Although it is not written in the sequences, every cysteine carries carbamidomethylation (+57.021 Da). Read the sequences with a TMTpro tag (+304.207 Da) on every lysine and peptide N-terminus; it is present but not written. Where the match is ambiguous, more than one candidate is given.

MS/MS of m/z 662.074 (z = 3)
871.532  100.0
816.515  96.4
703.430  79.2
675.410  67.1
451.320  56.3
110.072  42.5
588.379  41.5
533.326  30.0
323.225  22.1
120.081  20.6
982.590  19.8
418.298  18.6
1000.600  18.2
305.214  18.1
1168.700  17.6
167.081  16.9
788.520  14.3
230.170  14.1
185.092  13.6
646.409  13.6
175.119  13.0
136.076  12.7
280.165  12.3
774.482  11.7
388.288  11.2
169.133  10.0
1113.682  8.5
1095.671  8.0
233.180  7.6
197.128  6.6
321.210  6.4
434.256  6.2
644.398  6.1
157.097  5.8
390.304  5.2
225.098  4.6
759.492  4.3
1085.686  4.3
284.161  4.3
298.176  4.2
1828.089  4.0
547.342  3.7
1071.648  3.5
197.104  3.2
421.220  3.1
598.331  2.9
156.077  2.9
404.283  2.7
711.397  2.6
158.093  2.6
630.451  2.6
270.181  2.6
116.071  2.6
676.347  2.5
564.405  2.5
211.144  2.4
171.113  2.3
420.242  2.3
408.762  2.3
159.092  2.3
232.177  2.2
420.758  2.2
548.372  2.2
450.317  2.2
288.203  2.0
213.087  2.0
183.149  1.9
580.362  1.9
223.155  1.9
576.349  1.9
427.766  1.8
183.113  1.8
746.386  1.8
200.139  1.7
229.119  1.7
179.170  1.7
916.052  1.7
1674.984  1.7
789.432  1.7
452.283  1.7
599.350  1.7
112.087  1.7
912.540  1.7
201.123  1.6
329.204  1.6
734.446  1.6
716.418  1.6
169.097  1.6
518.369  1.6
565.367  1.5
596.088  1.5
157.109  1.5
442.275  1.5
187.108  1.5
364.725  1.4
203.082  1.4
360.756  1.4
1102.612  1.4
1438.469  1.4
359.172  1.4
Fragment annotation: {"451.320": "y1 +K", "588.379": "y2 +H", "675.410": "y3 +S", "774.482": "y4 +V", "871.532": "y5 +P", "1071.648": "y7 +SL", "1168.700": "y8 +P", "418.298": "b1 +I", "533.326": "b2 +D", "646.409": "b3 +I", "703.430": "b4 +G", "816.515": "b5 +L", "1000.600": "b7 +PS", "1113.682": "b8 +L", "329.204": "y3-H2O++", "982.590": "b7-H2O", "1095.671": "b8-H2O", "390.304": "a1", "788.520": "a5", "1085.686": "a8", "157.097": "int(PS-CO)", "167.081": "int(PS-H2O)", "169.097": "int(VS-H2O)", "169.133": "int(PV-CO)", "171.113": "int(IG)", "183.113": "int(SL-H2O)", "183.149": "int(LP-CO)", "185.092": "int(PS)", "187.108": "int(VS)", "197.104": "int(SH-CO)", "197.128": "int(PV)", "201.123": "int(SL)", "211.144": "int(LP)", "225.098": "int(SH)", "229.119": "int(DI)", "280.165": "int(LPS-H2O)", "284.161": "int(PVS)", "298.176": "int(LPS)", "421.220": "int(PVSH)", "110.072": "imm(H)", "305.214": "tag ion"}
Top hit: IDIGLPSLPVSHK
How sure: 0.99
Modifications: only the fixed ones
Chemical formula: C79[13C]14H156N18[15N]4O24
Calculated mass: 1983.2014 Da
Intensity explained: 78%
Cleavages seen: 12 of 12
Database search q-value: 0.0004
Source protein: Large ribosomal subunit protein mL38 (MRPL38, A0A9F2R6D7)
Location: 88-100
Protein's organism: Python bivittatus
Neutral mass: 1983.200 Da

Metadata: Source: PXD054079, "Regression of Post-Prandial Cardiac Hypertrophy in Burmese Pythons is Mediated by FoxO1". The sample is from Python bivittatus. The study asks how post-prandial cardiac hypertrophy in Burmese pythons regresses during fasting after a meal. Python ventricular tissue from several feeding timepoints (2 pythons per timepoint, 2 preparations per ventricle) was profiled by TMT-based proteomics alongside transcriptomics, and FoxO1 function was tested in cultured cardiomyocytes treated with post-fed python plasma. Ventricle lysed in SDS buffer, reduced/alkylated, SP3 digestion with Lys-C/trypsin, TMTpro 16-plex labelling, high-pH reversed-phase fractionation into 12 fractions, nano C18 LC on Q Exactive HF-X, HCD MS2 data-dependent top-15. The sample: material: heart ventricle tissue; mixed: pooled feeding timepoints (TMT multiplex). Proteolysis: trypsin. Mass spectrometer used: Q Exactive HF-X. Fragment peaks have been charge-reduced to 1+ wherever their charge could be determined.